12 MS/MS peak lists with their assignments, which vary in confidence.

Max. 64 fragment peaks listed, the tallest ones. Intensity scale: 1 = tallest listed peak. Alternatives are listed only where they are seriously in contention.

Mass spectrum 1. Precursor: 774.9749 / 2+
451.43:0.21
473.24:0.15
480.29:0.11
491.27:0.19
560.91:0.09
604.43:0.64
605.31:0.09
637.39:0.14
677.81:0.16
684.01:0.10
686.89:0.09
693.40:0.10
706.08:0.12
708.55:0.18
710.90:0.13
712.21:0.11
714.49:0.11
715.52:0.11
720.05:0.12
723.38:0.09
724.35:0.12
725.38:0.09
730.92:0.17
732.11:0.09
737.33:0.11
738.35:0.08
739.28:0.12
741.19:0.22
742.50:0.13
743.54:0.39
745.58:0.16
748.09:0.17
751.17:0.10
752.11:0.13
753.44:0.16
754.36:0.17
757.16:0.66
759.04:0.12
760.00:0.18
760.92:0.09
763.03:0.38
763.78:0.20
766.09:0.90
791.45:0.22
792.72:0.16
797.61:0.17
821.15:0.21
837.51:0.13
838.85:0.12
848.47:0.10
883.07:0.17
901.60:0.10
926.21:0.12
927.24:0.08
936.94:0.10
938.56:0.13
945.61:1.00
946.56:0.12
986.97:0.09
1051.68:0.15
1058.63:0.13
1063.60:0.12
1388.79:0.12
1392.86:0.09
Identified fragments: 451.43: y1+ +K(+304.21); 637.39: y2+ +W; 848.47: y4+ +PN; 945.61: y5+ +P; 1058.63: y6+ +L; 491.27: b2+ +(+304.21)-SV; 604.43: b3+ +L; 473.24: b2-H2O+ or y5++; 766.09: precursor-H2O++; 605.31: b3+ M+1; 946.56: y5+ M+1
Best candidate: (+304.21)-SVLPPNWK(+304.21), probable
Formula: C61[13C]14H119N13[15N]4O17

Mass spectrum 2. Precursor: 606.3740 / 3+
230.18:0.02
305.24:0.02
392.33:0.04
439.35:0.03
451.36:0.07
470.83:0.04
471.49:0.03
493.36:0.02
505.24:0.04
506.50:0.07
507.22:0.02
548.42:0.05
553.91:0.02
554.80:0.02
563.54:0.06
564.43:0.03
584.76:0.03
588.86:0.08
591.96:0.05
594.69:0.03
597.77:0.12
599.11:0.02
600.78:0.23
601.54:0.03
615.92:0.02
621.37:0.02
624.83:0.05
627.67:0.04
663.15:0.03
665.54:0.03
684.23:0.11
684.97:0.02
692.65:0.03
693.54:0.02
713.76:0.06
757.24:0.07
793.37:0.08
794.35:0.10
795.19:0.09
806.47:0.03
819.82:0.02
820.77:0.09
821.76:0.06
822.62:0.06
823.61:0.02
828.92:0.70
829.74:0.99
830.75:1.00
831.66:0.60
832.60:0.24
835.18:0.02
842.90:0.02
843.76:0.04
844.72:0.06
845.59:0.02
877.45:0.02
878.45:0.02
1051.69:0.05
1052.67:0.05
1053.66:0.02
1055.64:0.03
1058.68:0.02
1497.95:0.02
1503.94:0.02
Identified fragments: 451.36: y1+ +K(+304.21); 470.83: y3++ +GK(+304.21); 506.50: y4++ +A; 563.54: y5++ +N; 627.67: y7++ +GA; 663.15: y8++ +A; 713.76: y9++ +T; 392.33: b1+ +(+304.21)-S; 493.36: b2+ +T; 621.37: b4+ +AG; 806.47: b6+ +AN; 877.45: b7+ +A; 439.35: b7++; 684.23: b9++ +GK(+304.21); 600.78: precursor-H2O+++
Best candidate: (+304.21)-STAGANAGK(+304.21)K(+304.21), probable
Formula: C60[13C]21H140N16[15N]6O23

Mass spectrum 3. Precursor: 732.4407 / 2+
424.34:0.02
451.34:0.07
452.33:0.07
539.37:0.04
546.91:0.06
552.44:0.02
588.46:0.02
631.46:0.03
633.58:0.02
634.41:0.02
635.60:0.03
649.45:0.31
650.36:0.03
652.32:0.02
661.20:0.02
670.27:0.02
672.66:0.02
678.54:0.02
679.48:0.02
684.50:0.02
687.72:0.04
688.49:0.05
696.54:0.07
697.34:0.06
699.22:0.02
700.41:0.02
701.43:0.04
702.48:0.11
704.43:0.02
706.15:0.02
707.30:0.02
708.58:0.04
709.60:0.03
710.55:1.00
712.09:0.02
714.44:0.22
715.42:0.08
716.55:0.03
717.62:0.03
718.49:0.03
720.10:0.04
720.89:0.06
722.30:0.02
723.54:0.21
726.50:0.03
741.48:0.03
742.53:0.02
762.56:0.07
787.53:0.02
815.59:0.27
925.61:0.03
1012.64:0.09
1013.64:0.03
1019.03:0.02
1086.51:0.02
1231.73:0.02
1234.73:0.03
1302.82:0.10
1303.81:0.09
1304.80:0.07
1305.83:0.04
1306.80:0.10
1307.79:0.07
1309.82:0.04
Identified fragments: 451.34: y1+ +K(+304.21); 552.44: y2+ +T; 649.45: y3+ +P; 762.56: y4+ +L; 925.61: y5+ +Y; 1012.64: y6+ +S; 452.33: b1+ +(+304.21)-F; 539.37: b2+ +S; 702.48: b3+ +Y; 815.59: b4+ +L; 1013.64: b6+ +PT; 631.46: y3-H2O+; 684.50: b3-H2O+; 424.34: a1+; 723.54: precursor-H2O++; 650.36: y3+ M+1
Best candidate: (+304.21)-FSYLPTK(+304.21), probable
Formula: C58[13C]14H112N10[15N]4O17

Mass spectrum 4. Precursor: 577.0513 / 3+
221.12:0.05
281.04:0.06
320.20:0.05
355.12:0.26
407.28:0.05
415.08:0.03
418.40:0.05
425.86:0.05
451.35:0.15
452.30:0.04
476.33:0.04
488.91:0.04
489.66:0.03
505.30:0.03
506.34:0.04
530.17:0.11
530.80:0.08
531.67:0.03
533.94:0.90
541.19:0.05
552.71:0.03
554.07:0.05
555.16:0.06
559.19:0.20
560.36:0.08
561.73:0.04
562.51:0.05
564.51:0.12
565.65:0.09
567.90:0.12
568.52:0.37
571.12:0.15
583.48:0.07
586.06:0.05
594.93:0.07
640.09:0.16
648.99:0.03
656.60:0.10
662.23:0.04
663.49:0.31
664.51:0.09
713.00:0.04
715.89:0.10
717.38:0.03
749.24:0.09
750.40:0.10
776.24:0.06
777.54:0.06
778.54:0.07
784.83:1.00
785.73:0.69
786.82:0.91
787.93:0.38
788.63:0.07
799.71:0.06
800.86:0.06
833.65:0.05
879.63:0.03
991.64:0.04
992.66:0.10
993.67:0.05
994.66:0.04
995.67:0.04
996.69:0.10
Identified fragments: 451.35: y1+ +K(+304.21); 564.51: y2+ +L; 663.49: y3+ +V; 778.54: y4+ +D; 879.63: y5+ +T; 656.60: y6++ +K(+304.21); 418.40: b1+ +(+304.21)-L; 533.94: b4++ +K(+304.21)TD; 583.48: b5++ +V; 640.09: b6++ +L; 833.65: b2-NH3+; 571.12: precursor-H2O+++; 452.30: y1+ M+1; 664.51: y3+ M+1
Best candidate: (+304.21)-LK(+304.21)TDVLK(+304.21), probable
Formula: C61[13C]21H144N12[15N]6O20

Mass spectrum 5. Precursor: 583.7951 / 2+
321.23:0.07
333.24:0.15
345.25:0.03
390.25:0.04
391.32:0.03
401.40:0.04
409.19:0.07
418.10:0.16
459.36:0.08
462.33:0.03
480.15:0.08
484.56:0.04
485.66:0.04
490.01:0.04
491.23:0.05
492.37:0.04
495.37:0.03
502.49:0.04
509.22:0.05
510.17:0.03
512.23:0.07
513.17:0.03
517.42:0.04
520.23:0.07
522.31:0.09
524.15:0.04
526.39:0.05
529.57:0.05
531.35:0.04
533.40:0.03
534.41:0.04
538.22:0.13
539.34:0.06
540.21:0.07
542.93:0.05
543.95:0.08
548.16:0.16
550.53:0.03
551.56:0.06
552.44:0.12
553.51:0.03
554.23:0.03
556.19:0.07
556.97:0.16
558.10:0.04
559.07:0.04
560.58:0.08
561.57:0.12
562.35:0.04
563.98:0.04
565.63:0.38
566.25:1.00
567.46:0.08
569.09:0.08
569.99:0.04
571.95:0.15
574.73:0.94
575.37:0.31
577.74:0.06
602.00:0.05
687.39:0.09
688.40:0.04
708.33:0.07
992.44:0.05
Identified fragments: nothing assigned
Best candidate: unassigned

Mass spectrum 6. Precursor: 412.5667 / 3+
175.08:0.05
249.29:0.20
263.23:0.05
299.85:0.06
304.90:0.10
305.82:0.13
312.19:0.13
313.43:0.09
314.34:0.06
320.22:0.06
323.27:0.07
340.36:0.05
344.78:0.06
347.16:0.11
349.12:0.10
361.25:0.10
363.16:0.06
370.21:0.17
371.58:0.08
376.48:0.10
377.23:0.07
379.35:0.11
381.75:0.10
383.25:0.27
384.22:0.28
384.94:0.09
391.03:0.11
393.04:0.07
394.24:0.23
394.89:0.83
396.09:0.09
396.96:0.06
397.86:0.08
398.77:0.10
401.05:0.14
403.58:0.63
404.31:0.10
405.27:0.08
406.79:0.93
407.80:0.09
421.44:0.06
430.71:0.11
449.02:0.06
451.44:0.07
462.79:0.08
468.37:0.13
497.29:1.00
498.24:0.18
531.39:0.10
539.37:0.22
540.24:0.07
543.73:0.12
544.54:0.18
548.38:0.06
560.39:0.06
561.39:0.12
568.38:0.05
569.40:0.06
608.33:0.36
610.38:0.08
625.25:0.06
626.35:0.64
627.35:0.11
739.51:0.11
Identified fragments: 175.08: y1+ +R; 312.19: y2+ +H; 383.25: y3+ +A; 497.29: y4+ +N; 249.29: y4++; 610.38: y5+ +I; 305.82: y5++; 384.94: y7++ +AS; 468.37: b1+ +(+304.21)-Y; 539.37: b2+ +A; 626.35: b3+ +S; 739.51: b4+ +I; 370.21: b4++; 462.79: b6++ +NA; 531.39: b7++ +H; 608.33: b3-H2O+; 361.25: b4-H2O++; 406.79: precursor-H2O+++; 498.24: y4+ M+1; 540.24: b2+ M+1; 627.35: b3+ M+1
Best candidate: (+304.21)-YASINAHR, probable
Formula: C48[13C]7H87N15[15N]2O15

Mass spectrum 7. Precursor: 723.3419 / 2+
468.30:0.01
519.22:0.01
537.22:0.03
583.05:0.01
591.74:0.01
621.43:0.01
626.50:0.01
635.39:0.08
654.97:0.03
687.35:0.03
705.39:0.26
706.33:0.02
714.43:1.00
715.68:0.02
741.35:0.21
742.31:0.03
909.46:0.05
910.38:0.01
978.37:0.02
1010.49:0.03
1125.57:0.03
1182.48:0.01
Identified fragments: nothing assigned
Best candidate: no peptide assigned

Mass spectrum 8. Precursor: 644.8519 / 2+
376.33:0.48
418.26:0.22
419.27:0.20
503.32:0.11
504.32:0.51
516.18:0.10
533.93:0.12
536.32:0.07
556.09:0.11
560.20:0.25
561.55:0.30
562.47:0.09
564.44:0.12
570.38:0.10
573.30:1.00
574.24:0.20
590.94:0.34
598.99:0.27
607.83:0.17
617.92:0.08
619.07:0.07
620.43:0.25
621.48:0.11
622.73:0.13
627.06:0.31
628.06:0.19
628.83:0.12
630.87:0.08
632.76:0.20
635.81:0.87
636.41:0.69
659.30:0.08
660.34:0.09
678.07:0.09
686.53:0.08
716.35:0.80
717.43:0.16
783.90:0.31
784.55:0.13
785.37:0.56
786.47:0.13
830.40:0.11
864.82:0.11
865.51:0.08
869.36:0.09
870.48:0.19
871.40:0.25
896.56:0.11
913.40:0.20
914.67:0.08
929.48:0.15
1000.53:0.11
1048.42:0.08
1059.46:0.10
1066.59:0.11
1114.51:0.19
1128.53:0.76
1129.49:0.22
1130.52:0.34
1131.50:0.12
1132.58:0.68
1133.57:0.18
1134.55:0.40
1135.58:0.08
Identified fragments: 573.30: y6+; 785.37: y8+ +PD; 913.40: y9+ +Q; 376.33: b1+ +(+304.21)-A; 504.32: b2+ +Q; 716.35: b4+ +PD; 830.40: b5+ +N; 929.48: b6+ +V; 1000.53: b7+ +A; 1114.51: b9+ +GG; 635.81: precursor-H2O++; 574.24: y6+ M+1; 717.43: b4+ M+1; 786.47: y8+ M+1
Best candidate: (+304.21)-AQPDNVAGGR, probable
Formula: C47[13C]7H90N16[15N]2O18

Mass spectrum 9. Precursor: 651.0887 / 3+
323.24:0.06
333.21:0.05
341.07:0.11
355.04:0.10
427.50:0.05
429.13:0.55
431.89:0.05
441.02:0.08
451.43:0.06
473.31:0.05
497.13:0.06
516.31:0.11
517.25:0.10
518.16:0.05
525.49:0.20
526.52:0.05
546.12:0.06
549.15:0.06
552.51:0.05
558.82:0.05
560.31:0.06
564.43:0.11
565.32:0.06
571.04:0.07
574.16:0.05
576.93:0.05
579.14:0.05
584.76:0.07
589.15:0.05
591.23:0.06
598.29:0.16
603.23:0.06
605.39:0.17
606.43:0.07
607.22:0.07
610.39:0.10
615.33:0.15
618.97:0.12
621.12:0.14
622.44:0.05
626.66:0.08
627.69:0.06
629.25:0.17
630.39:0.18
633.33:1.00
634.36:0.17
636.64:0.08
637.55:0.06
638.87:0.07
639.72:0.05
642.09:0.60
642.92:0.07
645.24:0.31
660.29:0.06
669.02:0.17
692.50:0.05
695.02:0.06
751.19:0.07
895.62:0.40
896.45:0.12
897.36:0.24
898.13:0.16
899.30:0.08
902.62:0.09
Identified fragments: 451.43: y1+ +K(+304.21); 564.43: y2+ +I; 692.50: y3+ +Q; 902.62: y5+ +PI; 525.49: b5++; 630.39: b7++ +PI; 516.31: b5-H2O++; 645.24: precursor-H2O+++
Best candidate: (+304.21)-K(+304.21)GSPAPIQIK(+304.21), possible

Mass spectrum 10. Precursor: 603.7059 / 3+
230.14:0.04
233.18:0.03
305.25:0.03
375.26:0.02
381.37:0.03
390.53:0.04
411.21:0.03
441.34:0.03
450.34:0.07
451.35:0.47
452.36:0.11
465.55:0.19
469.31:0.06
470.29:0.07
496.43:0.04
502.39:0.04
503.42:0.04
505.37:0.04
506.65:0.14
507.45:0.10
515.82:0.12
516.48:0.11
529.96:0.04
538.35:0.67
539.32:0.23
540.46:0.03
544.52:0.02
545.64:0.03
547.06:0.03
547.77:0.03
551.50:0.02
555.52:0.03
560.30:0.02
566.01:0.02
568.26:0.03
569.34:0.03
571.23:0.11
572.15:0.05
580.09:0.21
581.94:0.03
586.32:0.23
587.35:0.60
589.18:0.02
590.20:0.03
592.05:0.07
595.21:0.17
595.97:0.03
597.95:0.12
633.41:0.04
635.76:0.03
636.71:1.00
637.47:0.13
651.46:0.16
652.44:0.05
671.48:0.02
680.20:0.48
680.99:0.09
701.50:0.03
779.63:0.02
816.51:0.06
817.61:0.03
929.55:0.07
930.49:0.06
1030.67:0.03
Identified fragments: 451.35: y1+ +K(+304.21); 538.35: y2+ +S; 651.46: y3+ +L; 779.63: y4+ +Q; 505.37: b2+ +(+304.21)-VT; 701.50: b4+ +PV; 816.51: b5+ +D; 929.55: b6+ +I; 465.55: b6++; 1030.67: b7+ +T; 515.82: b7++; 580.09: b8++ +Q; 636.71: b9++ +L; 680.20: b10++ +S; 633.41: y3-H2O+; 597.95: precursor-H2O+++; 452.36: y1+ M+1; 539.32: y2+ M+1; 652.44: y3+ M+1; 817.61: b5+ M+1
Best candidate: (+304.21)-VTPVDITQLSK(+304.21), confident
Formula: C69[13C]14H143N15[15N]4O24

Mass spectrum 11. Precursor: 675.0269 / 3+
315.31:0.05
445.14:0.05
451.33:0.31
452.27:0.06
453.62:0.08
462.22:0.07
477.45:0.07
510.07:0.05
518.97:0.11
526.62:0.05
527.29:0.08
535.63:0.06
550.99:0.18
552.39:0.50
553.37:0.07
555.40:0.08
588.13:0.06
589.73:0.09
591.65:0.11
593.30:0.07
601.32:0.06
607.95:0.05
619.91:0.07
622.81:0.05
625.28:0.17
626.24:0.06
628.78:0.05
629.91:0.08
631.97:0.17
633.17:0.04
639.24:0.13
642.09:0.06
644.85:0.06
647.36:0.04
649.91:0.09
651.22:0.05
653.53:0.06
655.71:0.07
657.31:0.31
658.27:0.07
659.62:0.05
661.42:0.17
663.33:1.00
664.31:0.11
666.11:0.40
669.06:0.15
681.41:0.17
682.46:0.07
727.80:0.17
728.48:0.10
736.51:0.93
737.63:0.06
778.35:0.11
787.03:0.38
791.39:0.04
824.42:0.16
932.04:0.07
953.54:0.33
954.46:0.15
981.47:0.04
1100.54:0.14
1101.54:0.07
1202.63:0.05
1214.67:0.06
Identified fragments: 451.33: y1+ +K(+304.21); 552.39: y2+ +T; 681.41: y3+ +E; 462.22: y5++ +NQ; 661.42: b3+ +(+304.21)-ENI; 824.42: b4+ +Y; 953.54: b5+ +E; 477.45: b5++; 1100.54: b6+ +F; 550.99: b6++; 1214.67: b7+ +N; 607.95: b7++; 736.51: b9++ +QE; 787.03: b10++ +T; 791.39: y4-H2O+; 778.35: b10-H2O++ or b10-NH3++; 669.06: precursor-H2O+++; 452.27: y1+ M+1; 553.37: y2+ M+1; 682.46: y3+ M+1; 954.46: b5+ M+1; 1101.54: b6+ M+1
Best candidate: (+304.21)-ENIYEFNQETK(+304.21), confident
Formula: C78[13C]14H141N17[15N]4O29

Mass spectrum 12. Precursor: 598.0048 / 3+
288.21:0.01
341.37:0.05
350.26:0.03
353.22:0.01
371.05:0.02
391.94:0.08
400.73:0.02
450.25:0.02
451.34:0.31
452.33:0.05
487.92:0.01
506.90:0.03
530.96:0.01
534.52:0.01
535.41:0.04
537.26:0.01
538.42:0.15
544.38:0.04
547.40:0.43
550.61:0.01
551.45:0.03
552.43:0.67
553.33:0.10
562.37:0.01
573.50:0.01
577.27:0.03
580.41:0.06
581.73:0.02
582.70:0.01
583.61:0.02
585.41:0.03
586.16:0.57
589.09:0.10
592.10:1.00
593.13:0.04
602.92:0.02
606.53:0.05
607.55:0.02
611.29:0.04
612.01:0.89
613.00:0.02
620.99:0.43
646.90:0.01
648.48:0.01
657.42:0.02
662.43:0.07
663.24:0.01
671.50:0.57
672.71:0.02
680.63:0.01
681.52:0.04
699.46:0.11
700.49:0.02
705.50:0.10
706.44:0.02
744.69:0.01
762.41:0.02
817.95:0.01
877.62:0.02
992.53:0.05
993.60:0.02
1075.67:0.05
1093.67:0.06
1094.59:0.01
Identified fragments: nothing assigned
Best candidate: none found

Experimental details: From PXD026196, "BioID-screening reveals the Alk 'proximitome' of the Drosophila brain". The biological material was derived from Drosophila melanogaster. The study maps proteins in proximity to the receptor tyrosine kinase Alk in the Drosophila larval brain by in vivo proximity labelling with BirA*, TurboID and miniTurbo fused to endogenous Alk via CRISPR/Cas9 knock-in. Biotinylated proteins were enriched on streptavidin and quantified by multiplexed TMTpro LC-MS/MS against control brains. Peptides were produced with trypsin as the protease. Instrument: Orbitrap Fusion Lumos (fragmentation by CID). Fragments were measured at unit resolution, so match them within 0.5 m/z.